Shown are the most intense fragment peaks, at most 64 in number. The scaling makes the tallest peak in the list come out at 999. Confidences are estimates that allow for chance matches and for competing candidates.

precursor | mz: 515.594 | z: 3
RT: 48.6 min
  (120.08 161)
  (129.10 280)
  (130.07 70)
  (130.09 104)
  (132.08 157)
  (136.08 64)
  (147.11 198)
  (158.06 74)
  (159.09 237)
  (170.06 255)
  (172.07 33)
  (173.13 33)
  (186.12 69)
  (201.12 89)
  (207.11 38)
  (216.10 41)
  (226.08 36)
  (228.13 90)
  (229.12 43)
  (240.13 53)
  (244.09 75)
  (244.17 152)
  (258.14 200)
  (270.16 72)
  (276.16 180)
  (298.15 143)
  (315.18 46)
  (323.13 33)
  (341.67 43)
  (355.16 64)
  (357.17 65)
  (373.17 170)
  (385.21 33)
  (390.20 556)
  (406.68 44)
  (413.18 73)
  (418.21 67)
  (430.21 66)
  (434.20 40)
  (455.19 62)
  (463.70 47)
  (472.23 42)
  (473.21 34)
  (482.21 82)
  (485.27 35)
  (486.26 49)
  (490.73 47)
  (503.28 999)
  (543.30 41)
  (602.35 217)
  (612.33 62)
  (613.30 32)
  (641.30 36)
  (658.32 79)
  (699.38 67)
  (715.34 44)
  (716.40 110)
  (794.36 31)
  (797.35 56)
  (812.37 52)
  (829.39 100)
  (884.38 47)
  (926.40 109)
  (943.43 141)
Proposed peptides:
#1 WKDLDGNNVINEK, probability 99%
Mods: none
Calculated mass: 1543.7631 Da
Share of listed intensity explained: 70%
Bonds covered: 11 of 12
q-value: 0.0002
From protein: TonB-dependent outer membrane receptor (PBR_2400, D8DUK7)
Location: 842-854
Observed mass: 1543.760 Da
Residues whose order the peaks leave open: W1-K2
Identified fragments:
  (120.08 161) <none>
  (129.10 280) <y1-H2O>
  (130.07 70) <none>
  (130.09 104) <y1-NH3>
  (132.08 157) <none>
  (136.08 64) <none>
  (147.11 198) <y1>
  (158.06 74) <none>
  (159.09 237) <W immonium>
  (170.06 255) <none>
  (172.07 33) <internal-GN>
  (173.13 33) <none>
  (186.12 69) <none>
  (201.12 89) <internal-DL-CO>
  (207.11 38) <none>
  (216.10 41) <internal-NE-CO>
  (226.08 36) <internal-NE-H2O>
  (228.13 90) <internal-IN>
  (229.12 43) <internal-DL>
  (240.13 53) <none>
  (244.09 75) <internal-NE>
  (244.17 152) <none>
  (258.14 200) <y2-H2O>
  (270.16 72) <none>
  (276.16 180) <y2>
  (298.15 143) <b2-NH3>
  (315.18 46) <b2>
  (323.13 33) <none>
  (341.67 43) <none>
  (355.16 64) <none>
  (357.17 65) <internal-INE>
  (373.17 170) <y3-NH3>
  (385.21 33) <none>
  (390.20 556) <y3>
  (406.68 44) <b7-NH3++>
  (413.18 73) <b3-NH3>
  (418.21 67) <none>
  (430.21 66) <b3>
  (434.20 40) <none>
  (455.19 62) <none>
  (463.70 47) <b8-NH3++>
  (472.23 42) <none>
  (473.21 34) <none>
  (482.21 82) <none>
  (485.27 35) <y4-H2O>
  (486.26 49) <y4-NH3>
  (490.73 47) <none>
  (503.28 999) <y4>
  (543.30 41) <b4>
  (602.35 217) <y5>
  (612.33 62) <none>
  (613.30 32) <none>
  (641.30 36) <b5-NH3>
  (658.32 79) <b5>
  (699.38 67) <none>
  (715.34 44) <b6>
  (716.40 110) <y6>
  (794.36 31) <none>
  (797.35 56) <none>
  (812.37 52) <none>
  (829.39 100) <b7>
  (884.38 47) <none>
  (926.40 109) <b8-NH3>
  (943.43 141) <b8>

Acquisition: The analysed material came from Segatella baroniae B14. Protein cleavage by trypsin. The instrument in this experiment was Q Exactive HF; ions were fragmented by HCD.